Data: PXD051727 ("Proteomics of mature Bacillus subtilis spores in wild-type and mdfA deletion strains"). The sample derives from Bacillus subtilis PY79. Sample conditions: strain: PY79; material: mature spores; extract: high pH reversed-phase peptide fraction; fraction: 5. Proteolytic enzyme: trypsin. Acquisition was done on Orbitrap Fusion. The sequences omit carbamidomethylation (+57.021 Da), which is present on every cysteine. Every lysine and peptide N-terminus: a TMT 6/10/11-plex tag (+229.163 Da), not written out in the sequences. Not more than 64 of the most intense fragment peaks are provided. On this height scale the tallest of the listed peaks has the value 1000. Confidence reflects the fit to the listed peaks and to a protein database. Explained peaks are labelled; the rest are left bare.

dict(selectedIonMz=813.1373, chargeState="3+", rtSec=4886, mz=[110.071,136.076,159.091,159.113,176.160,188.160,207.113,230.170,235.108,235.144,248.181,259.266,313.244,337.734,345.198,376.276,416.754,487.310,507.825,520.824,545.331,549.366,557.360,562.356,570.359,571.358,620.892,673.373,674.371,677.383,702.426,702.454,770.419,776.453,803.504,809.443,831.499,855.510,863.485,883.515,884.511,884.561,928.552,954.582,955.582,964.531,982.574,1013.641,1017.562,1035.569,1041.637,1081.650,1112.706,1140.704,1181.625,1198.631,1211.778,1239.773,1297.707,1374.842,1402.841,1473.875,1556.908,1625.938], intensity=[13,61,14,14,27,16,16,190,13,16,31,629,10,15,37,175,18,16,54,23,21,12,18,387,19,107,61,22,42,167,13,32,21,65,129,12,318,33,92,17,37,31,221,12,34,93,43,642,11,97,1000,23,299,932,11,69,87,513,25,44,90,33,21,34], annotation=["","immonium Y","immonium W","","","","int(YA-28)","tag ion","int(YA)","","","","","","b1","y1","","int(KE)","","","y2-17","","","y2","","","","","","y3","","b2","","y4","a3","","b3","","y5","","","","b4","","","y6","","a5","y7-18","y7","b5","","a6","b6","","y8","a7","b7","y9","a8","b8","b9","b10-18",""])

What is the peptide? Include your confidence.
- DKEPLVVYATSVDWK (0.99)